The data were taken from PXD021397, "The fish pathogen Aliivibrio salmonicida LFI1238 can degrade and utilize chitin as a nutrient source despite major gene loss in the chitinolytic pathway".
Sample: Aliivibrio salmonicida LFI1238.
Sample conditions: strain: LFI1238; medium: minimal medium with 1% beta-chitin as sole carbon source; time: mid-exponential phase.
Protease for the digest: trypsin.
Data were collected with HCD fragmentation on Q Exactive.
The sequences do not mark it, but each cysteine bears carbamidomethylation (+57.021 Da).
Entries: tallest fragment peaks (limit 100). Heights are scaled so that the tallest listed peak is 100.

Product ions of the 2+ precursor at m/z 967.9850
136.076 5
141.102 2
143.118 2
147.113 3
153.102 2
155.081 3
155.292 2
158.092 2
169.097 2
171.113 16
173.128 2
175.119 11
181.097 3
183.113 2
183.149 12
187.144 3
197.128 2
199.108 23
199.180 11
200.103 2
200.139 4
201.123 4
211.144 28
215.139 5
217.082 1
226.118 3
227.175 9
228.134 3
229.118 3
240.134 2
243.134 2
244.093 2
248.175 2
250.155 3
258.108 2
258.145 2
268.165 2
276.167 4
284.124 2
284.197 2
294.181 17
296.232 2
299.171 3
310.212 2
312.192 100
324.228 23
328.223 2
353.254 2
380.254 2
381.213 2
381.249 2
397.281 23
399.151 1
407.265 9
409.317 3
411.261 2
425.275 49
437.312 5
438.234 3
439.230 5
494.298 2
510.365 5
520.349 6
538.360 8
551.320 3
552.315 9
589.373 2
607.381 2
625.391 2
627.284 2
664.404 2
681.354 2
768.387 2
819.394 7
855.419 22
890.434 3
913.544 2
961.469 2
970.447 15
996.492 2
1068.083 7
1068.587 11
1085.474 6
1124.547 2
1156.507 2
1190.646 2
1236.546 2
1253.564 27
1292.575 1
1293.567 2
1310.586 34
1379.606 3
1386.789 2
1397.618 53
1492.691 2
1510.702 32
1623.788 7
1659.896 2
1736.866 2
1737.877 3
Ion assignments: 175.119 is y1 | 276.167 is y2 | 439.230 is y3 | 552.315 is y4 | 681.354 is y5 | 768.387 is y6 | 855.419 is y7 | 970.447 is y8 | 1085.474 is y9 | 1156.507 is y10 | 1253.564 is y11 | 627.284 is y11 2+ | 1310.586 is y12 | 1397.618 is y13 | 1510.702 is y14 | 1623.788 is y15 | 1736.866 is y16 | 199.108 is b2 | 312.192 is b3 | 425.275 is b4 | 538.360 is b5 | 625.391 is b6 | 158.092 is y1-NH3 | 1236.546 is y11-NH3 | 1292.575 is y12-H2O | 1293.567 is y12-NH3 | 1379.606 is y13-H2O | 1492.691 is y14-H2O | 181.097 is b2-H2O | 294.181 is b3-H2O | 407.265 is b4-H2O | 520.349 is b5-H2O | 607.381 is b6-H2O | 664.404 is b7-H2O | 171.113 is a2 | 284.197 is a3 | 397.281 is a4 | 510.365 is a5 | 141.102 is int. PA-CO | 155.081 is int. GP | 169.097 is int. PA | 173.128 is int. IS-CO | 183.113 is int. IS-H2O | 183.149 is int. PL-CO | 199.180 is int. LI-CO | 201.123 is int. IS | 211.144 is int. PL | 215.139 is int. EL-CO | 217.082 is int. SE | 226.118 is int. GPA | 227.175 is int. LI | 240.134 is int. ISG-H2O | 243.134 is int. EL | 258.145 is int. ISG | 284.124 is int. PAD | 324.228 is int. PLI | 399.151 is int. PADD | 437.312 is int. PLII | 136.076 is Y immonium | 1737.877 is y16 isotope
Top hit: TPLIISGPADDSSELYTR
Conf.: 99%
PTMs: none
Molecular formula: C84H135N21O31
Calculated mass: 1933.9633 Da
Mass error: -4.0 ppm
Share of listed intensity explained: 86%
Cleavages seen: 16 of 17
Organism: Aliivibrio salmonicida
Order taken from the database: T1-P2